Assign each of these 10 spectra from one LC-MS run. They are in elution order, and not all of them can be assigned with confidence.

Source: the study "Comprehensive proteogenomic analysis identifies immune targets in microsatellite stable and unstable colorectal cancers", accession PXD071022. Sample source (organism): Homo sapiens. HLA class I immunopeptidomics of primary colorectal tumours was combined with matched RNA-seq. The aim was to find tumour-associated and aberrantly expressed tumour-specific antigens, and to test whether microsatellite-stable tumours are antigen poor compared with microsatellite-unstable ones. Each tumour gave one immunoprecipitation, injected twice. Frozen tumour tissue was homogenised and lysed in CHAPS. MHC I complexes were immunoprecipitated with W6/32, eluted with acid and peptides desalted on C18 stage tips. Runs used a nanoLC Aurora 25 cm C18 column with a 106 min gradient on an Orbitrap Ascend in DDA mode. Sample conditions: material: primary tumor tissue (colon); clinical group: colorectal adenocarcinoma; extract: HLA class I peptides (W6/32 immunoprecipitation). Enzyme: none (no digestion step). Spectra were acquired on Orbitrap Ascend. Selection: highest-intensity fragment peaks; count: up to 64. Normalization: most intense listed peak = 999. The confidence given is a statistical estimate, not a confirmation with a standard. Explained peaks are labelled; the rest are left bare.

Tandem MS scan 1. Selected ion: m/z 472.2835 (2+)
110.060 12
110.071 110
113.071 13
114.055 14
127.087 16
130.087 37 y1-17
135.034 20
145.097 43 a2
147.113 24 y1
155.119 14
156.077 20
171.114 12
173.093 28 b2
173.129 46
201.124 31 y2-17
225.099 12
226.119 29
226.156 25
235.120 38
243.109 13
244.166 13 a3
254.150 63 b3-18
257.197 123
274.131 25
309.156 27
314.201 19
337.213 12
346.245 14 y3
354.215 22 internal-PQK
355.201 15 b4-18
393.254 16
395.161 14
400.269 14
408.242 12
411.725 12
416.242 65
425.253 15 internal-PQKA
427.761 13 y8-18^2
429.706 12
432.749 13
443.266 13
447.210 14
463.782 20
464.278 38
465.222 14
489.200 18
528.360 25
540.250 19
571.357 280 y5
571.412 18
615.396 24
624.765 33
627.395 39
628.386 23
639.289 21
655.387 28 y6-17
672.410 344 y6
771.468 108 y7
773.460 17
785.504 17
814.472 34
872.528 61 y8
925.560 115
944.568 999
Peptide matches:
#1 ATVTPQKAK, 0.98

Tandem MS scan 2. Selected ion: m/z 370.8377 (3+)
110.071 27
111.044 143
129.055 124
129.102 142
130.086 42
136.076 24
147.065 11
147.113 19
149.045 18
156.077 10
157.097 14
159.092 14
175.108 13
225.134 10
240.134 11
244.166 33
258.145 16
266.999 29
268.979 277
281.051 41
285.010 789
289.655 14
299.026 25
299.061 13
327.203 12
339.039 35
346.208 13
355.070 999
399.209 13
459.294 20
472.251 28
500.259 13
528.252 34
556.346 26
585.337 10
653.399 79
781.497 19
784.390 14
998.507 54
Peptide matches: no peptide assigned
Seems to contain ions of: TTKKPPLAQK [z=3] - y1 147.11, y3 346.21, b4 459.29, b5 556.35, b6 653.40, y7 781.50

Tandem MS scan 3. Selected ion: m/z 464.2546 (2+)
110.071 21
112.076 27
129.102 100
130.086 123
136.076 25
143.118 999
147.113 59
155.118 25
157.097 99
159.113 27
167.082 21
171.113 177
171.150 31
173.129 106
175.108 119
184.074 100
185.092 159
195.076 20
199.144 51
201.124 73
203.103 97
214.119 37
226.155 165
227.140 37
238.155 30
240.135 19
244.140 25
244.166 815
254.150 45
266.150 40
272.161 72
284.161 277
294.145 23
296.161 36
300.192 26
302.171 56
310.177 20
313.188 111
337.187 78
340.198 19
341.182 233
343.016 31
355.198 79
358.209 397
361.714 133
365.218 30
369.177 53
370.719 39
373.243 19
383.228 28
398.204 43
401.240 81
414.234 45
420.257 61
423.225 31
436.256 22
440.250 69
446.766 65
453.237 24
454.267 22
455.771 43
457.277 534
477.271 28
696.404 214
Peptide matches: not identified

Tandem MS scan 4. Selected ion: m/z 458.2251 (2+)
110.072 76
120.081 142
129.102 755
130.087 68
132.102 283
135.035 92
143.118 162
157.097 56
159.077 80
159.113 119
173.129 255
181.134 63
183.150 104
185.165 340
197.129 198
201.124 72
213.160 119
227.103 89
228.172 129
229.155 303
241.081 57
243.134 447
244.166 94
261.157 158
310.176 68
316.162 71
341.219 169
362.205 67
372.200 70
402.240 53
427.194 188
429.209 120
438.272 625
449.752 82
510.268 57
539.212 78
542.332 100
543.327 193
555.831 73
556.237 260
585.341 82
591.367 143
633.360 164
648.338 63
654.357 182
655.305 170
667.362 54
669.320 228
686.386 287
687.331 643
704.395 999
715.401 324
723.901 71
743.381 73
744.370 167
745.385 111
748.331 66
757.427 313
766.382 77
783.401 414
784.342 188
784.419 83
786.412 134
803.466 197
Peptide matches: unidentified
Seems to contain ions of: IVAGTLTNK [z=2] - b2 213.16, y2 261.16, b4 341.22, y3 362.21, y6 633.36, y7 704.40, y8 803.47

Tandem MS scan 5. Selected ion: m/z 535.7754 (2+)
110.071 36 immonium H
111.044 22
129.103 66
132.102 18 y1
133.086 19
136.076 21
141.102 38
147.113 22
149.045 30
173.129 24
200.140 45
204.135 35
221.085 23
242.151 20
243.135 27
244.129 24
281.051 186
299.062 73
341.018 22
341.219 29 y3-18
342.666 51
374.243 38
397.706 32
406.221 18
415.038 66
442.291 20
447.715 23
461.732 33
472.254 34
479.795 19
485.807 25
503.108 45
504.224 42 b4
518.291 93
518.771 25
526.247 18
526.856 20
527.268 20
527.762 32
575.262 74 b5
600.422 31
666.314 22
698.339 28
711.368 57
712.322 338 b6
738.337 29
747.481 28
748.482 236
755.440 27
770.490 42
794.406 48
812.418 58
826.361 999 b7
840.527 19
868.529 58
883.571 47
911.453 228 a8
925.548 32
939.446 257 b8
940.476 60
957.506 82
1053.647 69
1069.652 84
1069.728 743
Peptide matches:
#1 RSMEAHNIL, 0.85

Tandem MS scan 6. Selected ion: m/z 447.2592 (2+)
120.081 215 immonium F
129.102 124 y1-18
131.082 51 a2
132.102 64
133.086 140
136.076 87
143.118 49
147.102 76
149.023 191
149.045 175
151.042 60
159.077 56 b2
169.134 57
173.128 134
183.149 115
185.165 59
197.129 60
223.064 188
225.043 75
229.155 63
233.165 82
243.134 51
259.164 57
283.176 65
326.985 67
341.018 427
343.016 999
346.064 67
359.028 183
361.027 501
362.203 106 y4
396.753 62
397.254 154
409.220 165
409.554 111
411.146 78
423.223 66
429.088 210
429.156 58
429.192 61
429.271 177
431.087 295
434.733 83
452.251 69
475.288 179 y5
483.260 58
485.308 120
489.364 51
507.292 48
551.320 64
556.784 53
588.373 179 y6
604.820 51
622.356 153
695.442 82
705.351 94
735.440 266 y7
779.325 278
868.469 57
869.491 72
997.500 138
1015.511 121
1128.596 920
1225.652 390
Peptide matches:
#1 ASFLLTGGK, 0.55
#2 ASFILGTGK, 0.25
#3 ASFLQKSI, 0.05
Another sequence also explains some of the peaks.

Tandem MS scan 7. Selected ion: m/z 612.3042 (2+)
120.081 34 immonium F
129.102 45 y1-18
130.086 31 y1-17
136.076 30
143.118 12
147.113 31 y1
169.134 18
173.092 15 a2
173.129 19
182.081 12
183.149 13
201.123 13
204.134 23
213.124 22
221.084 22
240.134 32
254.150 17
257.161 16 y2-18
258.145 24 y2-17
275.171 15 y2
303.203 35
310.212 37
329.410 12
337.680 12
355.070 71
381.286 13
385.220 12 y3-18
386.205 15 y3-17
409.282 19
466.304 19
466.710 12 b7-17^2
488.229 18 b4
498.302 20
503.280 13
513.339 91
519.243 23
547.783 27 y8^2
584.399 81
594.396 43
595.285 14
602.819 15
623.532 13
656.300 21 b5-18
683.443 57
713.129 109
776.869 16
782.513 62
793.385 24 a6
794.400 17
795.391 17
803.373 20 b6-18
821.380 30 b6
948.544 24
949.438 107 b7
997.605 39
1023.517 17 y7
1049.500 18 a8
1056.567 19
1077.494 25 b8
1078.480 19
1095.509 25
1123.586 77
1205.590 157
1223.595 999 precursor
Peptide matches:
#1 EAMRWFQQK, 0.90

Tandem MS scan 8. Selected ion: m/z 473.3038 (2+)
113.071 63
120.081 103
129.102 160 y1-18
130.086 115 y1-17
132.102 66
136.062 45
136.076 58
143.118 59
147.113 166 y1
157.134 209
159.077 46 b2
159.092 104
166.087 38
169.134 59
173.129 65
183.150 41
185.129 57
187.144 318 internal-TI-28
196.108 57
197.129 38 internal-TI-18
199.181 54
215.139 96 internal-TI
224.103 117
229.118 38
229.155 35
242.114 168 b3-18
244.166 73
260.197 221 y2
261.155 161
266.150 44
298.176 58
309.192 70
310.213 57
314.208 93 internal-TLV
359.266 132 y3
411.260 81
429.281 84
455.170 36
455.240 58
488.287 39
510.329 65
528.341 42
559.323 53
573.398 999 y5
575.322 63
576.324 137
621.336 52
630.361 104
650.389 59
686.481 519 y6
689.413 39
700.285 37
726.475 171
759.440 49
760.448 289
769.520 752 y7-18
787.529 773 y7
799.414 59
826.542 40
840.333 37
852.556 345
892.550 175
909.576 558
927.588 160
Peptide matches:
#1 GTTITLVLK, 0.98

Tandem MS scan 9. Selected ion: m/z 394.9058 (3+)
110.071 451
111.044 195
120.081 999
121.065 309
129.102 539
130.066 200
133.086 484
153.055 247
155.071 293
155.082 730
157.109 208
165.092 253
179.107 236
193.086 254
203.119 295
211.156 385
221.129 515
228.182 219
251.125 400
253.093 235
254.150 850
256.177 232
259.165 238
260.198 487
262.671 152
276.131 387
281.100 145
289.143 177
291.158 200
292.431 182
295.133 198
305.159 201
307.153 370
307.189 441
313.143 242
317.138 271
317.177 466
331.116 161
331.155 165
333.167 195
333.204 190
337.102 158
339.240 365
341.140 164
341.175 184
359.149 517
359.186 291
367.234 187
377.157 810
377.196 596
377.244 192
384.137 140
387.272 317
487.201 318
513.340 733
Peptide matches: not identified

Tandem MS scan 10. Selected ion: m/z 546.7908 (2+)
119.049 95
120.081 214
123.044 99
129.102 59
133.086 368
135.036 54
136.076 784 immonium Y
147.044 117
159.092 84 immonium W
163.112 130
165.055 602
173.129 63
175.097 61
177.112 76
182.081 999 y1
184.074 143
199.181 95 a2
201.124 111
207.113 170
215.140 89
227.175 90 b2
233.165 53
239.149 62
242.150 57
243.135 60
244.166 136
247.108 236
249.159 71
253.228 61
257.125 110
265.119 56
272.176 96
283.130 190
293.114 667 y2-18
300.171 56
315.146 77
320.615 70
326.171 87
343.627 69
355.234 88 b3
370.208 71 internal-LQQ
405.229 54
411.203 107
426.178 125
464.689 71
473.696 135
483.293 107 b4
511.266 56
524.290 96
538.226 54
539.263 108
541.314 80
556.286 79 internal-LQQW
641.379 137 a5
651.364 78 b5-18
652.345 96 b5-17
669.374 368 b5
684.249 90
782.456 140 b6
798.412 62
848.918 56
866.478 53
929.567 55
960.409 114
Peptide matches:
#1 LLQQWIEY, 0.90